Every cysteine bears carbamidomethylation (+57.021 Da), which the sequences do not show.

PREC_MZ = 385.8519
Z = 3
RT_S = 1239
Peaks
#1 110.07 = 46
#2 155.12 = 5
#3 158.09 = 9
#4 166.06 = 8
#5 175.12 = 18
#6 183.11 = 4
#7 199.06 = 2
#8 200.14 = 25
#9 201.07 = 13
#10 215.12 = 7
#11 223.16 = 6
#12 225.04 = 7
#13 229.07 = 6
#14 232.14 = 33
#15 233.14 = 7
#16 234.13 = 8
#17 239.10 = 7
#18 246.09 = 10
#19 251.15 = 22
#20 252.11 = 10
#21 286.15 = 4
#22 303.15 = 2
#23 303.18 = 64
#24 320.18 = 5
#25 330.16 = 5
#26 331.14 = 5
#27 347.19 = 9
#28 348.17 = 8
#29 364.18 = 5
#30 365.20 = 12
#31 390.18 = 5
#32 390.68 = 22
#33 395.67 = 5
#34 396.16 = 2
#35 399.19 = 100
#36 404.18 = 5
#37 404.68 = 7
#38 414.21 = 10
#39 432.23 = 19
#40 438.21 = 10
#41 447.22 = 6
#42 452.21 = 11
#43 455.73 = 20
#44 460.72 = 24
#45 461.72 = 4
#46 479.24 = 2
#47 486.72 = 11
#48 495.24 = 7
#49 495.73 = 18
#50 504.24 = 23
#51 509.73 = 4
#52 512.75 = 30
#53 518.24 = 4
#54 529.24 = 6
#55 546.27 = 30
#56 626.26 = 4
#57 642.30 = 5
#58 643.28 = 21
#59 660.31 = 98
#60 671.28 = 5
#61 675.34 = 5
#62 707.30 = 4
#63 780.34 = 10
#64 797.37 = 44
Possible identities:
  MNLHNNEAGR [0.99]
Mods: none | Chemical formula: C45H74N18O16S | Calculated monoisotopic mass: 1154.5251 Da | Mass error: +7.6 ppm | Share of listed intensity explained: 74% | Bonds covered: 9 of 9 | Measured neutral mass: 1154.534 Da
Fragment ions: {"H immonium": 110.07, "y(1)-NH3": 158.09, "y(1)": 175.12, "y(2)-NH3": 215.12, "internal LH-CO": 223.16, "b(2)-NH3": 229.07, "y(2)": 232.14, "b(2)": 246.09, "internal LH": 251.15, "internal HN": 252.11, "y(3)-NH3": 286.15, "y(3)": 303.18, "internal NLH": 365.20, "y(7)-H2O²⁺": 390.18, "y(7)-NH3²⁺": 390.68, "y(7)²⁺": 399.19, "y(4)-H2O": 414.21, "y(4)": 432.23, "y(8)-NH3²⁺": 447.22, "y(8)²⁺": 455.73, "internal NLHN": 479.24, "y(9)-NH3²⁺": 504.24, "y(9)²⁺": 512.75, "y(5)-NH3": 529.24, "y(5)": 546.27, "y(6)-H2O": 642.30, "y(6)-NH3": 643.28, "y(6)": 660.31, "b(6)-NH3": 707.30, "y(7)-NH3": 780.34, "y(7)": 797.37}

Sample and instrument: The analysed material came from Homo sapiens. Tandem mass spectra were obtained by HCD.